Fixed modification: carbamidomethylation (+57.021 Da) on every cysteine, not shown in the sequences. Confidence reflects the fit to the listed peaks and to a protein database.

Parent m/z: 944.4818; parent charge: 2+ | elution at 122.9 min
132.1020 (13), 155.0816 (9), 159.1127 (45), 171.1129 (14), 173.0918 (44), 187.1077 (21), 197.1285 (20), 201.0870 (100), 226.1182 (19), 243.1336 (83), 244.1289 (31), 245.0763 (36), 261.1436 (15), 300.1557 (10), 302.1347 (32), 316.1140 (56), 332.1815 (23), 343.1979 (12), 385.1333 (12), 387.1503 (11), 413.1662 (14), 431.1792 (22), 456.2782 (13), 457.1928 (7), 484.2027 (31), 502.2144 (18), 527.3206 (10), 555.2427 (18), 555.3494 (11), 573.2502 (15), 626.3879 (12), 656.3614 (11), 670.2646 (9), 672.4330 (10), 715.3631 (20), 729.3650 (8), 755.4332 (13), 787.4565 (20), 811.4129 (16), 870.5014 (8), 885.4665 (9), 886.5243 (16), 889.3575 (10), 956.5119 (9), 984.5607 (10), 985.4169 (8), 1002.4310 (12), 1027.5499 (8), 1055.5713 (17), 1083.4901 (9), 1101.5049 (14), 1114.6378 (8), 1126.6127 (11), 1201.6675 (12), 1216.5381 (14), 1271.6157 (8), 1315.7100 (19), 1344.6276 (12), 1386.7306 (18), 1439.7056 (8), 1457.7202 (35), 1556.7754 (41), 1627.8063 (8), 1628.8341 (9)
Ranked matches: {"SVDEAANSDIVDKLVAEL": "almost certain, 99%"}
Modifications: none; Precursor error: +0.9 ppm; Matched intensity: 79%; Bonds covered: 16 of 17; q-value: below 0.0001; Protein: ATP synthase subunit b (atpF, P0ABA2); Position in protein: 139-156; Taxon: Escherichia coli
Peak assignments:
132.1020 13 y(1)
155.0816 9 ?
159.1127 45 a(2)
171.1129 14 int(VA)
173.0918 44 int(EA-CO)
187.1077 21 b(2)
197.1285 20 ?
201.0870 100 int(EA)
226.1182 19 ?
243.1336 83 y(2)-H2O
244.1289 31 int(DK)
245.0763 36 int(DE)
261.1436 15 y(2)
300.1557 10 int(VAE)
302.1347 32 b(3)
316.1140 56 int(DEA)
332.1815 23 y(3)
343.1979 12 int(VDK)
385.1333 12 ?
387.1503 11 int(DEAA)
413.1662 14 b(4)-H2O
431.1792 22 b(4)
456.2782 13 int(IVDK)
457.1928 7 ?
484.2027 31 b(5)-H2O
502.2144 18 b(5)
527.3206 10 ?
555.2427 18 b(6)-H2O
555.3494 11 ?
573.2502 15 b(6)
626.3879 12 ?
656.3614 11 ?
670.2646 9 b(7)-NH3
672.4330 10 y(6)
715.3631 20 ?
729.3650 8 b(14)++
755.4332 13 ?
787.4565 20 y(7)
811.4129 16 ?
870.5014 8 ?
885.4665 9 ?
886.5243 16 y(8)
889.3575 10 b(9)
956.5119 9 ?
984.5607 10 ?
985.4169 8 b(10)-NH3
1002.4310 12 b(10)
1027.5499 8 ?
1055.5713 17 ?
1083.4901 9 b(11)-H2O
1101.5049 14 b(11)
1114.6378 8 y(10)
1126.6127 11 ?
1201.6675 12 y(11)
1216.5381 14 b(12)
1271.6157 8 ?
1315.7100 19 y(12)
1344.6276 12 b(13)
1386.7306 18 y(13)
1439.7056 8 b(14)-H2O
1457.7202 35 b(14)
1556.7754 41 b(15)
1627.8063 8 b(16)
1628.8341 9 ?

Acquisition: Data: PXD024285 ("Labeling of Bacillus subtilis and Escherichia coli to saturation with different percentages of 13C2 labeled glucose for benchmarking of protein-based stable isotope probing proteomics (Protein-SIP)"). The study's record names Escherichia coli and Bacillus subtilis subsp. subtilis 6051-HGW. Sample conditions: strain: K12; material: cells; medium: M9 minimal medium with glucose; treatment: glucose-2-13C labeling; dose: 0% 13C2 glucose (natural abundance). Proteins were cut into peptides with trypsin. Spectra from Q Exactive Plus, fragmentation method HCD.